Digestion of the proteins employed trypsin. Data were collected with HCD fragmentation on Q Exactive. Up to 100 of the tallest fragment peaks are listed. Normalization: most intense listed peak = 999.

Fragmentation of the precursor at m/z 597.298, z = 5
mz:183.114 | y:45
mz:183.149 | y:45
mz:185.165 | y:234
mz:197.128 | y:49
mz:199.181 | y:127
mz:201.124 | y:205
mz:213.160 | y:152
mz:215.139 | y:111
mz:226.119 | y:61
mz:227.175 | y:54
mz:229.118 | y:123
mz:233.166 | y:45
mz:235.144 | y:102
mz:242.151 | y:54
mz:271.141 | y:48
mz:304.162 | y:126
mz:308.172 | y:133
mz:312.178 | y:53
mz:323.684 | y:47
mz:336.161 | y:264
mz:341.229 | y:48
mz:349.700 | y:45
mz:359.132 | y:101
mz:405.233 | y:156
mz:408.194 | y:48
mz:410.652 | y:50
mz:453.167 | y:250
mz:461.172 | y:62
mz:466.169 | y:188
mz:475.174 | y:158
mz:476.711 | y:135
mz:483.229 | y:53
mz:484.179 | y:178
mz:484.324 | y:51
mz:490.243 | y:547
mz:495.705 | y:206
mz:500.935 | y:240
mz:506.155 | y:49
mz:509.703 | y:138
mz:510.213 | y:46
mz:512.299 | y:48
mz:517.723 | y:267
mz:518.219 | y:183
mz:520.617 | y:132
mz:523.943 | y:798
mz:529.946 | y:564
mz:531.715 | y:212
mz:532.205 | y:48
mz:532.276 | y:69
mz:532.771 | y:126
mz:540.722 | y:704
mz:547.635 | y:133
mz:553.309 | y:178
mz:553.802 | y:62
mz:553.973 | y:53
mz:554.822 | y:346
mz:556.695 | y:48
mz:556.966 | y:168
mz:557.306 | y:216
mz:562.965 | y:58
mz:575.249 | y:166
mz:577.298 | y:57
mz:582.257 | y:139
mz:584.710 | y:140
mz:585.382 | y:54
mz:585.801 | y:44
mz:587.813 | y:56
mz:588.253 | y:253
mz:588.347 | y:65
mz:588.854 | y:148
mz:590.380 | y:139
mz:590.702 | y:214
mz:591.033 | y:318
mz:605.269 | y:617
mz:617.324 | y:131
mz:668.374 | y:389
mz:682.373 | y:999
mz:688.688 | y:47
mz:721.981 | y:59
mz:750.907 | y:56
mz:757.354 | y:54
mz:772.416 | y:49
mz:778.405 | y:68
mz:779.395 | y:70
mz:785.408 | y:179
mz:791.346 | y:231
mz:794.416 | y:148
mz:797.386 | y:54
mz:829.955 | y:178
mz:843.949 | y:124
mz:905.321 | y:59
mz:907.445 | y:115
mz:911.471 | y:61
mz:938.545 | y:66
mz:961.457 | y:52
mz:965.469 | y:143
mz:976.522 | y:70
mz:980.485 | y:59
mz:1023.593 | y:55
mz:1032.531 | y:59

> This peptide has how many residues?
It contains 24 residues.

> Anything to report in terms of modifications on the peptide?
No.

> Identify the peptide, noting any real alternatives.
ALRPDEDRLSPLHSVYVDQWDWER
ID confidence: 99%

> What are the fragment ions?
304.162 y2; 490.243 y3; 605.269 y4; 791.346 y5; 517.723 y7^2; 341.229 b3; 553.309 b5; 797.386 b7; 577.298 b10^2; 682.373 b12^2; 750.907 b13^2; 500.935 b13^3; 794.416 b14^2; 529.946 b14^3; 843.949 b15^2; 562.965 b15^3; 617.324 b16^3; 1032.531 b18^2; 688.688 b18^3; 785.408 b14-H2O^2

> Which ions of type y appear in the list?
y2, y3, y4, y5 and y7.

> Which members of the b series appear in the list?
b3, b5, b7, b10, b12, b13, b14, b15, b16 and b18.

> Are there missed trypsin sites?
The number of missed sites is 1: after R8.

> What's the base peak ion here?
The peak at m/z 682.373 comes from b12^2, that is, the first 12 residues (ALRPDEDRLSPL), charge 2+.